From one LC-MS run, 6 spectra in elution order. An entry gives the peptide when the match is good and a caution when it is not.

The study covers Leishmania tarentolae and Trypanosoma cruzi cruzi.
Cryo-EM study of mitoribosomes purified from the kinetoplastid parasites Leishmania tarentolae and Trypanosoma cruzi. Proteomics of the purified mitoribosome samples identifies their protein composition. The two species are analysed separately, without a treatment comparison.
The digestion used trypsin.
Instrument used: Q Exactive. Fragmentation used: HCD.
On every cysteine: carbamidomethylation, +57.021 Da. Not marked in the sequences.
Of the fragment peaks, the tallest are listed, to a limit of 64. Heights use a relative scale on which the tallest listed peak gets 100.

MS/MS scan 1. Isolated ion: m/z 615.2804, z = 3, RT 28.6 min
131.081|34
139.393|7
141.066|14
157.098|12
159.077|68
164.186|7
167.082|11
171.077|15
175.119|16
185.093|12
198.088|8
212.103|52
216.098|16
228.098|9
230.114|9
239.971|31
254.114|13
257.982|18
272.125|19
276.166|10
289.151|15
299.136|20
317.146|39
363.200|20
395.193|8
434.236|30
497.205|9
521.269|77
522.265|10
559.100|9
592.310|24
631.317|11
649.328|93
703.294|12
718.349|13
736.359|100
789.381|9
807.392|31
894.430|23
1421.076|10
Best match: ASASPSSSSSTSASGASASTR
Posterior probability: 99%
Protein's organism: Leishmania tarentolae
Residues whose order the peaks leave open: A1-S2, P5-T11
Assignments:
* 175.12 = y1 +R
* 276.17 = y2 +T
* 363.20 = y3 +S
* 434.24 = y4 +A
* 521.27 = y5 +S
* 592.31 = y6 +A
* 649.33 = y7 +G
* 736.36 = y8 +S
* 807.39 = y9 +A
* 894.43 = y10 +S
* 159.08 = b2 +AS
* 230.11 = b3 +A
* 317.15 = b4 +S
* 631.32 = y7-H2O
* 718.35 = y8-H2O
* 789.38 = y9-H2O
* 395.19 = y9-H2O++
* 141.07 = b2-H2O
* 212.10 = b3-H2O
* 299.14 = b4-H2O
* 131.08 = a2
* 289.15 = a4
* 157.10 = SP-CO internal
* 167.08 = SP-H2O internal
* 185.09 = SP internal
* 198.09 = ASG-H2O internal
* 216.10 = ASG internal
* 254.11 = SPS-H2O internal
* 272.13 = SPS internal

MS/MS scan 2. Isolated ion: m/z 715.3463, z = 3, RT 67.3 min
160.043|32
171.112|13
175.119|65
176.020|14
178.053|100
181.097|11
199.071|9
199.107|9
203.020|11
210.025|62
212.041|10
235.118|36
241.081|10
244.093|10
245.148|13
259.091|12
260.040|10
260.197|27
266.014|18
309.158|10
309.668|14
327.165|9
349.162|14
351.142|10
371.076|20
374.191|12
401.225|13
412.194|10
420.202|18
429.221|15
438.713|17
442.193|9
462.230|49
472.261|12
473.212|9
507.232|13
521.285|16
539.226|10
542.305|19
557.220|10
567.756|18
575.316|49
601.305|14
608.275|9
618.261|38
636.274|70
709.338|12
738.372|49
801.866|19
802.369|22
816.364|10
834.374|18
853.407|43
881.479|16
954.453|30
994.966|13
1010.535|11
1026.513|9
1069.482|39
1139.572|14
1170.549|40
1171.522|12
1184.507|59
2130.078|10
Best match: SGQRIPLEEEEEEEASRR
Posterior probability: 99%
Protein's organism: Leishmania tarentolae
Residues whose order the peaks leave open: S1-R4, P6-E8, A15-R17
Assignments:
* 175.12 = y1 +R
* 245.15 = y4++ +ASR
* 309.67 = y5++ +E
* 374.19 = y6++ +E
* 438.71 = y7++ +E
* 567.76 = y9++ +EE
* 801.87 = y13++
* 429.22 = b4
* 542.31 = b5 +I
* 881.48 = b8 +PLE
* 1010.54 = b9 +E
* 1139.57 = b10 +E
* 401.23 = y3-NH3
* 472.26 = y4-NH3
* 601.31 = y5-NH3
* 412.19 = b4-NH3
* 709.34 = prec-H2O+++
* 802.37 = y13++ M+1

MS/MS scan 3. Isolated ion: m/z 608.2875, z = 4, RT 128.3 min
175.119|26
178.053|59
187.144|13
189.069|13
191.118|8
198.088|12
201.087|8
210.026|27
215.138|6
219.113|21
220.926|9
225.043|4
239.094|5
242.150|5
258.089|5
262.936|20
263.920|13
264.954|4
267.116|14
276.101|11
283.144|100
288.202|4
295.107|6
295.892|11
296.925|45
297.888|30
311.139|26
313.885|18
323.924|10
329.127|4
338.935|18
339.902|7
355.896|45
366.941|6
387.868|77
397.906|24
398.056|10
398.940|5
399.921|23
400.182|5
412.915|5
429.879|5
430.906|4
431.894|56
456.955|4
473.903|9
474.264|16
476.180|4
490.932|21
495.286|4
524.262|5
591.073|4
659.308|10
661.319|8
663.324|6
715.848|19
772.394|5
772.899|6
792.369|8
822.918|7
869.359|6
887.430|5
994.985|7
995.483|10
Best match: FYMGSAETILQENERHYWR
Posterior probability: 99%
Protein's organism: Leishmania tarentolae
Residues whose order the peaks leave open: F1-Y2, G4-A6, Q11-R15, Y17-W18
Assignments:
* 175.12 = y1 +R
* 524.26 = y3 +YW
* 661.32 = y4 +H
* 659.31 = y9++
* 715.85 = y10++ +L
* 772.39 = y11++ +I
* 822.92 = y12++ +T
* 887.43 = y13++ +E
* 994.99 = y16++ +GSA
* 311.14 = b2 +FY
* 869.36 = b8-H2O
* 283.14 = a2
* 258.09 = MGS-H2O internal
* 276.10 = MGS internal
* 772.90 = y11++ M+1
* 995.48 = y16++ M+1

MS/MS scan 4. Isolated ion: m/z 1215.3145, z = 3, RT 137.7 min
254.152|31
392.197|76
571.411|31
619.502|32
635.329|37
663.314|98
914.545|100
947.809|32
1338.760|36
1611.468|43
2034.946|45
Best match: AEAPFFPLTASAGGLPDTAAVLAHLSSHPAPYVVLR
Posterior probability: 60%
Not ruled out: something else - 40%
Assignments:
* 914.55 = y8
* 1338.76 = y12
* 663.31 = b6
* 392.20 = PFF internal

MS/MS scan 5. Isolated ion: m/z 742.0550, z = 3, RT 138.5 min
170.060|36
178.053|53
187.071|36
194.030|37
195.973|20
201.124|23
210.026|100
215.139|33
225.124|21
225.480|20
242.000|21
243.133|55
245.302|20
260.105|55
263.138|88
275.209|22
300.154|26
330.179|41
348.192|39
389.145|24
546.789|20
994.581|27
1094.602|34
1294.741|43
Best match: ADLEMQIESLTEELAYLKK
Posterior probability: 80%
Not ruled out: something else - 20%
Assignments:
* 275.21 = y2 +KK
* 1094.60 = y9
* 1294.74 = y11 +SL
* 187.07 = b2 +AD
* 300.15 = b3 +L

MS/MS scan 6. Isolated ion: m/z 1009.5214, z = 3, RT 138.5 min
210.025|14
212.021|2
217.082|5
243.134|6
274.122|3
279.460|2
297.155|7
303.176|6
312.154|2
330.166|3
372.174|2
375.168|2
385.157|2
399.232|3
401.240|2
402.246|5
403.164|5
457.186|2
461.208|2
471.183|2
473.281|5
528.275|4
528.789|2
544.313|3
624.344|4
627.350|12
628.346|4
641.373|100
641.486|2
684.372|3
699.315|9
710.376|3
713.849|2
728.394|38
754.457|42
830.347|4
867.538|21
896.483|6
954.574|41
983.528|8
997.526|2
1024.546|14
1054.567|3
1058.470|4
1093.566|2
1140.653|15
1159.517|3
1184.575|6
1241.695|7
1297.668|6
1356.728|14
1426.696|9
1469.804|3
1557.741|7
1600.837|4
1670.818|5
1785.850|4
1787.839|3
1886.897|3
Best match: RLEEVTPAQCLEMLDTWSILPAAVQR
Posterior probability: 99%
Protein's organism: Leishmania tarentolae
Residues whose order the peaks leave open: R1-E3, P7-A8, Q25-R26
Assignments:
* 303.18 = y2 +QR
* 402.25 = y3 +V
* 473.28 = y4 +A
* 544.31 = y5 +A
* 641.37 = y6 +P
* 754.46 = y7 +L
* 867.54 = y8 +I
* 954.57 = y9 +S
* 1140.65 = y10 +W
* 1241.70 = y11 +T
* 1356.73 = y12 +D
* 1469.80 = y13 +L
* 1600.84 = y14 +M
* 399.23 = b3 +RLE
* 528.28 = b4 +E
* 627.35 = b5 +V
* 728.39 = b6 +T
* 896.48 = b8 +PA
* 1024.55 = b9 +Q
* 1184.58 = b10 +C
* 1297.67 = b11 +L
* 1426.70 = b12 +E
* 713.85 = b12++
* 1557.74 = b13 +M
* 1670.82 = b14 +L
* 1785.85 = b15 +D
* 1886.90 = b16 +T
* 624.34 = y6-NH3
* 710.38 = b6-H2O
* 217.08 = DT internal
* 243.13 = LE internal
* 274.12 = CL internal
* 297.16 = PAQ internal
* 312.15 = EVT-H2O internal
* 330.17 = EVT internal
* 372.17 = LEE internal
* 375.17 = TWS internal
* 385.16 = CLE-H2O internal
* 403.16 = CLE internal
* 457.19 = PAQC internal
* 461.21 = MLDT internal
* 699.32 = PAQCLE internal